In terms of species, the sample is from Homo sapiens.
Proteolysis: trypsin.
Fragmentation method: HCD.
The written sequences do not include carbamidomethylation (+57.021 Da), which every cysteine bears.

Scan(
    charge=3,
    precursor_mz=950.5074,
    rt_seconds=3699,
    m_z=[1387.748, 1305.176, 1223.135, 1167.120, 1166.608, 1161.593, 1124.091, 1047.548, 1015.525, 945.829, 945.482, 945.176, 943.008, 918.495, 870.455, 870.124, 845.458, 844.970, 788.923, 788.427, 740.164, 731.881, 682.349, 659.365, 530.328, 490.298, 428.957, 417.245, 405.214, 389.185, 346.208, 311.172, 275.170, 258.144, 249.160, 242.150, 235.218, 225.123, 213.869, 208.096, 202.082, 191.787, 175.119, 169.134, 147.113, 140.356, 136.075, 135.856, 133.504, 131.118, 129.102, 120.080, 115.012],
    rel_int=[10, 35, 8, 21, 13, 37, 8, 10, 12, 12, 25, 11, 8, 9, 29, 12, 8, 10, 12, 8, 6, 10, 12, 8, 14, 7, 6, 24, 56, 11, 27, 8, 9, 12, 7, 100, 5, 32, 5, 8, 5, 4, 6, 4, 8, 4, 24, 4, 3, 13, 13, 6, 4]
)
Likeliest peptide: LQYLSSKFQMHVLLNEMKELAAQK
Certainty: very strong, 99%
Molecular formula: C128H209N33O36S2
Calculated monoisotopic mass: 2848.4979 Da
Intensity explained: 70%
Cleavages seen: 16 of 23
Protein's organism: Homo sapiens
Order taken from the database: L1-Q2, S5-K7, F8-H11, M17-K18
Marked peaks: F immonium 120.080; y1-H2O 129.102; Y immonium 136.075; y1 147.113; b2-NH3 225.123; b2 242.150; y2-NH3 258.144; y2 275.170; y3 346.208; EMK internal 389.185; b3 405.214; y4 417.245; y5 530.328; y6 659.365; b11++ 682.349; b12++ 731.881; b13++ 788.427; b13++ M+1 788.923; b14++ 844.970; y22+++ 870.124; y22+++ M+1 870.455; y8 918.495; y17++ 1015.525; y9 1047.548; y10 1161.593; y20++ 1166.608; y21++ 1223.135; y12 1387.748